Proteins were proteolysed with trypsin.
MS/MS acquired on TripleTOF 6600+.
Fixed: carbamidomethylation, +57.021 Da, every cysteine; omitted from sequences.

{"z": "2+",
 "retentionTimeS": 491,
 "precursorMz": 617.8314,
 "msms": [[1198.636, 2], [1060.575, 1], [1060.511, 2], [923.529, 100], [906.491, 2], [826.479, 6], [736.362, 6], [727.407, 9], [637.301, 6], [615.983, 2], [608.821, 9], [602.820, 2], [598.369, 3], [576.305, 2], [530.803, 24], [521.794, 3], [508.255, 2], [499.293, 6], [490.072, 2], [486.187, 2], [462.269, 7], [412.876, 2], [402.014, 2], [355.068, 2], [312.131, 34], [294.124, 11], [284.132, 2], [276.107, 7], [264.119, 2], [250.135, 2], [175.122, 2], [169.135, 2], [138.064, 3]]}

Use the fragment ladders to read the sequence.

Precursor m/z 617.8314, charge 2+, neutral mass 1233.648 Da.

We read the y series from the C-terminus, starting from water plus a proton (19.018):
y1 175.122: +156.104 = R
y(n) 499.293: +324.171 = a stretch of undetermined residues
y(n) 598.369: +99.076 = V
y(n) 727.407: +129.038 = E
y(n) 826.479: +99.072 = V
y(n) 923.529: +97.050 = P
y(n) 1060.575: +137.046 = H
From the final y ion to the full peptide (MH+): 174.08 = a gap consistent with S + S

b series | from N-terminus | start H+ (1.007):
b(n) 312.131: +311.124 = a stretch of undetermined residues
b(n) 508.255: +196.124 = a gap that may be P + V (this step gives no order)
b(n) 637.301: +129.046 = E
b(n) 736.362: +99.061 = V

These steps get as far as [174.08]HPVEV[324.171]R, leaving the gaps open.

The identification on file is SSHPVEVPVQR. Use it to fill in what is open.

- SS: calculated 174.064, observed 174.08
- PVQ: calculated 324.180, observed 324.171
Total: 1233.647 Da calculated, 1233.648 Da from the precursor.

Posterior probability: 99%
Ions assigned:
| m/z | ion |
|---|---|
| 175.122 | y1 |
| 284.132 | a3 |
| 294.124 | b3-H2O |
| 312.131 | b3 |
| 462.269 | y8^2 |
| 499.293 | y4 |
| 508.255 | b5 |
| 521.794 | y9-H2O^2 |
| 530.803 | y9^2 |
| 598.369 | y5 |
| 608.821 | p-H2O^2 |
| 637.301 | b6 |
| 727.407 | y6 |
| 736.362 | b7 |
| 826.479 | y7 |
| 906.491 | y8-NH3 |
| 923.529 | y8 |
| 1060.575 | y9 |